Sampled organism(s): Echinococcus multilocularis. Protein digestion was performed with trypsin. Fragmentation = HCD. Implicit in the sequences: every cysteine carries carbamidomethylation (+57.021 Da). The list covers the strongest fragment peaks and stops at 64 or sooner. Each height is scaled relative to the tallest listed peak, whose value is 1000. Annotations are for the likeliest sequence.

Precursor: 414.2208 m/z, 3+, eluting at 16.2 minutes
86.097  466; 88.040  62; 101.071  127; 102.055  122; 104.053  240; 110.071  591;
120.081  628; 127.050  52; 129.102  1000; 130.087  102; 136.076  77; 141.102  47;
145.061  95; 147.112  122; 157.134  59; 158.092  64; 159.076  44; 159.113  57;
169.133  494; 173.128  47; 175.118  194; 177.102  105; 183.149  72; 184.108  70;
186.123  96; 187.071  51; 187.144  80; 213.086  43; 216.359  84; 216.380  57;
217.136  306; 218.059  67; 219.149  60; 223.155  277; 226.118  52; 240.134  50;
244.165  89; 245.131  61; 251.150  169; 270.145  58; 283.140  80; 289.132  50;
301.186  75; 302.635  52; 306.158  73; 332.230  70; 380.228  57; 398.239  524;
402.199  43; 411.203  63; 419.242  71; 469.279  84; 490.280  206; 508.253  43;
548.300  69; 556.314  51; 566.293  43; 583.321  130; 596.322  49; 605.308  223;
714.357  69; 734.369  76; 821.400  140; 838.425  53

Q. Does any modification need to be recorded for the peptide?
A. The answer is no.

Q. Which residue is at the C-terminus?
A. Arginine, symbol R.

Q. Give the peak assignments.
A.
y1 +R	175.118
y2 +M	306.158
y3 +I	419.242
y4 +A	490.280
y5 +D	605.308
b2 +HI	251.150
b5 +AGE	508.253
y1-NH3	158.092
y2-NH3	289.132
a2	223.155
immonium L/I	86.097
immonium D	88.040
immonium E	102.055
immonium M	104.053
immonium H	110.071

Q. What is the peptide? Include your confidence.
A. HIAGEKDAIMR, probability 99%
Further peaks fit a co-eluting peptide: DGFVSGETDGKK, 3+, precursor 413.87. Ions: y1 147.112, y3 332.230, y5 548.300, y7 734.369, y8 821.400